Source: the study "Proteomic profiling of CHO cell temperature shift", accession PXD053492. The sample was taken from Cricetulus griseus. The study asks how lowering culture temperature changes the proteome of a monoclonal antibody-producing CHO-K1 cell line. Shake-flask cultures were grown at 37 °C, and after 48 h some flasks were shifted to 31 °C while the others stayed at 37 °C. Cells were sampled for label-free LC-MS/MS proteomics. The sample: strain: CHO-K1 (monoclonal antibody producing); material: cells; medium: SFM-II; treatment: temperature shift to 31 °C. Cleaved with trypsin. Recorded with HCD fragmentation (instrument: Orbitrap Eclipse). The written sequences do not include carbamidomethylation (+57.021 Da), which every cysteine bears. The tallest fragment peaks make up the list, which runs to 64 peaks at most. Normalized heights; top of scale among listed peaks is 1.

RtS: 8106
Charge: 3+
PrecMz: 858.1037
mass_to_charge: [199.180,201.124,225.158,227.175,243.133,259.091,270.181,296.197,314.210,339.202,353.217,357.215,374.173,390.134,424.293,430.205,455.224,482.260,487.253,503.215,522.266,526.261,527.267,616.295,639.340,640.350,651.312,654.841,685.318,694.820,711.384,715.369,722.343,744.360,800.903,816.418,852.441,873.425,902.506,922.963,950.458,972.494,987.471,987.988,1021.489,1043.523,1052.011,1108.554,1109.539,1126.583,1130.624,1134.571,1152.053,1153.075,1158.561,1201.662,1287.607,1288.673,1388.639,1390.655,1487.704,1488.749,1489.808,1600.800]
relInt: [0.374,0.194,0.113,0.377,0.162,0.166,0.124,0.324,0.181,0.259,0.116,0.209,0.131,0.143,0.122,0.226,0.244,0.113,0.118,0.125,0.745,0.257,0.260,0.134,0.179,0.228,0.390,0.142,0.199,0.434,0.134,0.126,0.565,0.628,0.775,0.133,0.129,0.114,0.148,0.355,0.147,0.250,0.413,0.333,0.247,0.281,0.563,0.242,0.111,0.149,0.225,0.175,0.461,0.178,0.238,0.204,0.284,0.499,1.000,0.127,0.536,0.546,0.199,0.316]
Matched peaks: 522.266 y4, 651.312 y5, 722.343 y6, 430.205 y7++, 1043.523 y9, 1158.561 y10, 1287.607 y11, 1388.639 y12, 694.820 y12++, 1487.704 y13, 744.360 y13++, 800.903 y14++, 922.963 y16++, 987.471 y17++, 1052.011 y18++, 1108.554 y19++, 1152.053 y20++, 270.181 b3, 357.215 b4, 972.494 b9, 1600.800 b15, 339.202 b4-H2O, 852.441 precursor-NH3+++, 199.180 int LL-CO, 201.124 int SL, 227.175 int LL, 243.133 int LE, 259.091 int EE, 296.197 int LVT-H2O, 314.210 int LVT, 374.173 int EML, 390.134 int EEM, 503.215 int LEEM
Top candidate: LGVSLEEMLLVTEDALHAEPYSR
Confidence in the match: 0.99
Competing matches: none in contention
PTMs: none
Elemental formula: C113H182N28O38S
Monoisotopic mass: 2571.2891 Da
Error: +0.1 ppm
Explained intensity: 66%
Bonds covered: 16 of 22